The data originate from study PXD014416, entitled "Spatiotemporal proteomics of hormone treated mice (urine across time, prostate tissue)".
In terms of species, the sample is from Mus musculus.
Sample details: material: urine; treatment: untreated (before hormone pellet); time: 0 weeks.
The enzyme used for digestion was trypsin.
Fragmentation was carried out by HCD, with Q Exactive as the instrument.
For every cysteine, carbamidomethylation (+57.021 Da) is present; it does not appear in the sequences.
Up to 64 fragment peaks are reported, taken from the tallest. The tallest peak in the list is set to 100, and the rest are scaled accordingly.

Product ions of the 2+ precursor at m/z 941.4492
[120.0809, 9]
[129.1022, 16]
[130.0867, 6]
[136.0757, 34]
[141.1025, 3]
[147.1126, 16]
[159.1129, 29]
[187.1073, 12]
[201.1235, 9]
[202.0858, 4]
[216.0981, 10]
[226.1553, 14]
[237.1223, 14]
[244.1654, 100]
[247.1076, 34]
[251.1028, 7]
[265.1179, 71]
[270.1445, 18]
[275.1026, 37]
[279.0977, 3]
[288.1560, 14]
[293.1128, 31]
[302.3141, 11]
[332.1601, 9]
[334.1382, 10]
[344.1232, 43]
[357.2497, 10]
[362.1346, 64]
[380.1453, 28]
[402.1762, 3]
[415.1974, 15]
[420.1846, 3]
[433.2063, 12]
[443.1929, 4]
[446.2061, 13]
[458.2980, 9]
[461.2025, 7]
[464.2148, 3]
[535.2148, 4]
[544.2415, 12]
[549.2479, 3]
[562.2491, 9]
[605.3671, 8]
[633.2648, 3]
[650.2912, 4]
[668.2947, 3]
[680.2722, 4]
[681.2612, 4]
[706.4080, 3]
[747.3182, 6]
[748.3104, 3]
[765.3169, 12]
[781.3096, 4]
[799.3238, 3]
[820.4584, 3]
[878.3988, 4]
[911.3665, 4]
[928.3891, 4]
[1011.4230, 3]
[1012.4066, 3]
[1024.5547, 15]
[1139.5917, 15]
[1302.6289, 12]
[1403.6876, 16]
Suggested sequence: EYSVTYDGFNTFTIPK
P(correct): 0.99
Runners-up: -
Molecular formula: C88H124N18O28; Precursor mass error: +0.3 ppm; Share of listed intensity explained: 70%; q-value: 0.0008; Observed mass: 1880.884 Da; Specificity: one end was not made by the enzyme; Stretches of unproven order: E1-Y2, Y6-D7, G8-F9
Labelled peaks:
y1+: 147.1126
y2+: 244.1654
y3+: 357.2497
y4+: 458.2980
y5+: 605.3671
y6+: 706.4080
y7+: 820.4584
y9+: 1024.5547
y11+: 1302.6289
y12+: 1403.6876
b2+: 293.1128
b3+: 380.1453
y1-H2O+: 129.1022
y1-NH3+: 130.0867
y2-H2O+: 226.1553
b2-H2O+: 275.1026
b3-H2O+: 362.1346
b4-H2O+: 461.2025
b5-H2O+: 562.2491
a2+: 265.1179
SV-CO internal: 159.1129
SV internal: 187.1073
VT internal: 201.1235
NT internal: 216.0981
YS internal: 251.1028
SVT-H2O internal: 270.1445
YD internal: 279.0977
SVT internal: 288.1560
GFNT internal: 420.1846
NTFT internal: 464.2148
Imm-F: 120.0809
Imm-Y: 136.0757